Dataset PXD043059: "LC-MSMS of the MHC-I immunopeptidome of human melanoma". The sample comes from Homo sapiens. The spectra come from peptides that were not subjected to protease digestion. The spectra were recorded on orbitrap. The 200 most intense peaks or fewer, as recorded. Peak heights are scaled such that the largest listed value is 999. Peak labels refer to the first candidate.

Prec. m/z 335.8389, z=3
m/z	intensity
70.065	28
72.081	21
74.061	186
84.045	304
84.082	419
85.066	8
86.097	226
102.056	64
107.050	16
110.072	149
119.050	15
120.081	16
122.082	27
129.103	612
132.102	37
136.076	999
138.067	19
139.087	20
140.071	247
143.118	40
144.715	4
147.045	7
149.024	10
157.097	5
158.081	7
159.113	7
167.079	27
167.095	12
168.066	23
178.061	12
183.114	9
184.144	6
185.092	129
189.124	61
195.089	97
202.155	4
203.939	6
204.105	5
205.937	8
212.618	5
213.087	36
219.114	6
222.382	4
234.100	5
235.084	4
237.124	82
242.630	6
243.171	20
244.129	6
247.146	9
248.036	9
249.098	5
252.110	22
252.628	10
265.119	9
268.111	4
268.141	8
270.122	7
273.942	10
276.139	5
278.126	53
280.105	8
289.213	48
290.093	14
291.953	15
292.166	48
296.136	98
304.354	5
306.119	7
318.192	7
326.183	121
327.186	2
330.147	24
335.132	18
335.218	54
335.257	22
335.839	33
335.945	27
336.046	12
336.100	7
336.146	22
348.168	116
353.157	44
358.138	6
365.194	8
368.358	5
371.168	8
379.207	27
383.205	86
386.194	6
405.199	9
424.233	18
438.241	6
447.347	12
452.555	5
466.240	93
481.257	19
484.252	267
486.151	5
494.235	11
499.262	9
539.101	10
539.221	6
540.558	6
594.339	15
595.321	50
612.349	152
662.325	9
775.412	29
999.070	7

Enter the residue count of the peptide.
Residues: 9.

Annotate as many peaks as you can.
136.08 → imm. Y
84.08 → imm. K-NH3
84.05 → imm. E-H2O
484.25 → y5
86.10 → imm. L/I
74.06 → imm. T
612.35 → y6
110.07 → imm. H
326.18 → y3
296.14 → int TGH
195.09 → int GH
466.24 → y5-H2O
383.21 → y4
237.12 → int TY-CO
102.06 → a1
189.12 → y2
278.13 → int TGH-H2O
595.32 → y6-NH3
292.17 → int YK
353.16 → int TGHG
132.10 → y1
213.09 → b2-H2O
335.84 → precursor 3+
775.41 → y7
379.21 → y7-H2O 2+
252.11 → int GHG
424.23 → int KTGH
594.34 → y6-H2O
167.10 → int GH-CO
252.63 → b4-H2O 2+
265.12 → int TY
365.19 → y4-H2O
242.63 → y5 2+
327.19 → y3 M+1

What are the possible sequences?
ETYKTGHGL
Match probability: 0.99